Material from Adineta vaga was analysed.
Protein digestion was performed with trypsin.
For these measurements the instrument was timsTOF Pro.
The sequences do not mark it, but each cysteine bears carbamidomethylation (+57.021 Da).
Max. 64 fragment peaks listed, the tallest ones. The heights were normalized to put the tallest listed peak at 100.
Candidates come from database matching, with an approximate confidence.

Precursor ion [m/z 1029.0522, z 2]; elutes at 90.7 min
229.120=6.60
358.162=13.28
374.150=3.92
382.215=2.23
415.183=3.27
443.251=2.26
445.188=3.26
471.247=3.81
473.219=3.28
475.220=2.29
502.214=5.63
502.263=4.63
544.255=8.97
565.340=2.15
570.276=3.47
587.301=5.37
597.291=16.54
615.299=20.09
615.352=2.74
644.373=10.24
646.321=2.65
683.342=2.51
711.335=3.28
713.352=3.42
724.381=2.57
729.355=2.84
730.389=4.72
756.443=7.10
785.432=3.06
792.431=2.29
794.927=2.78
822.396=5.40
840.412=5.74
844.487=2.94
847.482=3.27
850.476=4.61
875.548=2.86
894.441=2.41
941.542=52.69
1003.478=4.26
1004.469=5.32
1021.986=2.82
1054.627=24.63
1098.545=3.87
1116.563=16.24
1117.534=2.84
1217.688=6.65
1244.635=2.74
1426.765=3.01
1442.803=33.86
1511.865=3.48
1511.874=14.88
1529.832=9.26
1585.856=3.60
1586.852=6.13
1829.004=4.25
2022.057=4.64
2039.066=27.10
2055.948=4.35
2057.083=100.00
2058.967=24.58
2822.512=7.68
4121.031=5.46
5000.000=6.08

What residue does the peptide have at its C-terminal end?
The residue is arginine (R).

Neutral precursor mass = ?
Using (m/z − 1.00728) × 2, the mass is 2056.090 Da.

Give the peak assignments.
644.373 [y5] | 844.487 [y7] | 941.542 [y8] | 1054.627 [y9] | 1217.688 [y10] | 1442.803 [y12] | 1529.832 [y13] | 1586.852 [y14] | 850.476 [y15++] | 1829.004 [y16] | 229.120 [b2] | 358.162 [b3] | 471.247 [b4] | 615.299 [b6] | 840.412 [b8] | 1003.478 [b9] | 1116.563 [b10] | 597.291 [b6-H2O] | 822.396 [b8-H2O] | 1098.545 [b10-H2O] | 443.251 [a4] | 587.301 [a6] | 2057.083 [prec] | 415.183 [DEIG internal] | 502.263 [PQYL internal]

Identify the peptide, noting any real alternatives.
LDEIGSPQYLPSIQDILR, high

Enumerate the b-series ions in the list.
b2, b3, b4, b6, b8, b9 and b10.